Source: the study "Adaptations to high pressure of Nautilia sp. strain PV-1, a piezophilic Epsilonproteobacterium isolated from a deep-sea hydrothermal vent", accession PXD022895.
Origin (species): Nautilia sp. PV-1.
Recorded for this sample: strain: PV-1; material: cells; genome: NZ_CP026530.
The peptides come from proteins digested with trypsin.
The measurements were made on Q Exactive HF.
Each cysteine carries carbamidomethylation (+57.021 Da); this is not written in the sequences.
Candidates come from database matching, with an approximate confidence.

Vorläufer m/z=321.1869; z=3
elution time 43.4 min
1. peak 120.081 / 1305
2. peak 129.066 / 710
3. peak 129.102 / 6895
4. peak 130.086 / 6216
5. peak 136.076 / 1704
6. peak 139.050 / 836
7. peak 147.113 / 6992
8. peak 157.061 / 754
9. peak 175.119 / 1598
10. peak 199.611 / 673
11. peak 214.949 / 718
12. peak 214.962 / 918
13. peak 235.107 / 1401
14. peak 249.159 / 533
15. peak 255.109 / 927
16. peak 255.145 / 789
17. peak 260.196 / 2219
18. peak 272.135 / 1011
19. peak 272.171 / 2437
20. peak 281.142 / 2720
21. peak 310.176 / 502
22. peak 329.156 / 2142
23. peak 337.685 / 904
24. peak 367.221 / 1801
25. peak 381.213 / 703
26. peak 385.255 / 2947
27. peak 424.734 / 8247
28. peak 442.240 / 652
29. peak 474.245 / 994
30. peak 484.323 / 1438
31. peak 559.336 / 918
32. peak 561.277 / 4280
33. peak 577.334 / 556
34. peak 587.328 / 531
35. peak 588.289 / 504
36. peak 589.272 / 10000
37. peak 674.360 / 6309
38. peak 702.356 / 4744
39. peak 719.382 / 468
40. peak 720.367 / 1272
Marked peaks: 147.11 is y1 +K | 260.20 is y2 +L | 577.33 is y5 +GPY | 367.22 is y6++ +R | 424.73 is y7++ +D | 442.24 is b4 | 702.36 is b6 +PY | 129.10 is y1-H2O | 130.09 is y1-NH3 | 674.36 is a6 | 329.16 is int DRG | 474.25 is int RGPY | 136.08 is Imm-Y
Interpretation: IDRGPYLK
Confidence: firm, 99%
Theoretical neutral mass: 960.5393 Da; Precursor error: -0.4 ppm; Explained intensity: 54%; Bonds covered: 6 of 7; From protein: Large ribosomal subunit protein uL22 (rplV, B9L6M8); Observed mass: 960.539 Da; Residues whose order the peaks leave open: P5-Y6